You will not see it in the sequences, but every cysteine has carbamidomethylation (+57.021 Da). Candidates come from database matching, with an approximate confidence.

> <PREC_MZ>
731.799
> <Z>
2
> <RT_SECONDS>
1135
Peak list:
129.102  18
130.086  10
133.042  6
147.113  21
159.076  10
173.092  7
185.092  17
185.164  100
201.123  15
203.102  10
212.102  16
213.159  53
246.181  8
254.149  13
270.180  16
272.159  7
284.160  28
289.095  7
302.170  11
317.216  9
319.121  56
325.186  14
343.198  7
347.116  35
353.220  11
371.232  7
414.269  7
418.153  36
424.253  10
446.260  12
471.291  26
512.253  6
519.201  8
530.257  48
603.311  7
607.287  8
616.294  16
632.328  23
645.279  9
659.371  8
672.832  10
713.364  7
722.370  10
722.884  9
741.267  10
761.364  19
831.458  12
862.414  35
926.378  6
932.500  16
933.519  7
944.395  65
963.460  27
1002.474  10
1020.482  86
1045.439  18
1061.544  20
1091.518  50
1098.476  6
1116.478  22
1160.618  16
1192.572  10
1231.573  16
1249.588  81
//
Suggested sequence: CWATPSDDPNDGK - near certain
Modified residues: only the fixed ones; Molecular formula: C60H87N17O24S; Backbone bonds with an ion: 6 of 12; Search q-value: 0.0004; Precursor neutral mass: 1461.583 Da; Residues whose order the peaks leave open: C1-W2, P5-D7, P9-G12
Explained peaks:
129.10	y1-H2O
130.09	y1-NH3
133.04	a1
147.11	y1
319.12	a2
347.12	b2
418.15	b3
519.20	b4
530.26	y5
645.28	y6
926.38	y9-H2O
944.40	y9
1045.44	y10
1098.48	y11-H2O
1116.48	y11
Probably co-isolated: VLGTAGTTEGEEAVK [z=2] - b2 213.16, y2 246.18, b3 270.18, y3 317.22, y4 446.26, y7 761.36, y8 862.41, y9 963.46, y10 1020.48, y11 1091.52, y12 1192.57, y13 1249.59

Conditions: Proteins were digested with trypsin. Fragmentation technique: HCD.